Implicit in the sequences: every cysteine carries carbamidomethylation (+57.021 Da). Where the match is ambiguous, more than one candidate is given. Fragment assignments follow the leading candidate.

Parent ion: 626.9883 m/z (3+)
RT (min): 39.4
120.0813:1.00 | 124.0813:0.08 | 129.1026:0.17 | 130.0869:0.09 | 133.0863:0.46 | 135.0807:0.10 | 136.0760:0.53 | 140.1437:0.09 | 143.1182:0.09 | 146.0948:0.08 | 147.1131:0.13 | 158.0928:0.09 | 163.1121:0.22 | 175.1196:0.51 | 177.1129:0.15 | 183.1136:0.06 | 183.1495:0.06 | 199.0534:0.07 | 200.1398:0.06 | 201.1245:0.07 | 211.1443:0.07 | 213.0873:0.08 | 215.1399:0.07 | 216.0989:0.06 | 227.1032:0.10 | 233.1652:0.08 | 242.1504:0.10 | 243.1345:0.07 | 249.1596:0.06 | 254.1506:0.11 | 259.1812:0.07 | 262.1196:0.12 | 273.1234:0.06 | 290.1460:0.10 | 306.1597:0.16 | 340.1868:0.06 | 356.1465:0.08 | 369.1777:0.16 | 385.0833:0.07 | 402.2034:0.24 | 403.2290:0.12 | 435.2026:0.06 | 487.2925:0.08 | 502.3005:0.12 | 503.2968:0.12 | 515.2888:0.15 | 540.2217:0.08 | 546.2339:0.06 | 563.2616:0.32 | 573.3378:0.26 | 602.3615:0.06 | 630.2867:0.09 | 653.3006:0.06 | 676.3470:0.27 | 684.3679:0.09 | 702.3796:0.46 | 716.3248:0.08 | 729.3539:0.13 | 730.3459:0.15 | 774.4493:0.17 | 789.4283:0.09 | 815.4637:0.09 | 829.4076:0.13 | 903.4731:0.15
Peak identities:
175.12  y1 +R
306.16  y2 +M
435.20  y3 +E
563.26  y4 +Q
676.35  y5 +I
789.43  y6 +L
903.47  y7 +N
211.14  b2 +IP
340.19  b3 +E
730.35  b6 +EFN
829.41  b7 +V
158.09  y1-17
546.23  y4-17
183.15  a2
356.15  int. PEE
716.32  int. PEEFNV
120.08  immonium F
Call: IPEEFNVFNLIQEMR [0.99]
Formula: C85H131N21O25S; Calculated monoisotopic mass: 1877.9346 Da; Matched intensity: 35%; Cleavages seen: 11 of 14; Protein: Tyrosine-protein phosphatase non-receptor type 12 (PTPN12, Q05209); Location: 256-270; Protein's organism: Homo sapiens; Order taken from the database: I1-P2, E4-N6

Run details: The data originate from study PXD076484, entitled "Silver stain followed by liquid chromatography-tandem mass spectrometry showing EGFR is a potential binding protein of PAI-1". The material is from Homo sapiens. Conditions of this sample: strain: Panc-1; material: pancreatic ductal adenocarcinoma cells; treatment: pull-down with bait Flag-PAI-1; extract: anti-Flag immunoprecipitate. Digestion of the proteins employed trypsin. The instrument in this experiment was Q Exactive Plus; ions were fragmented by HCD.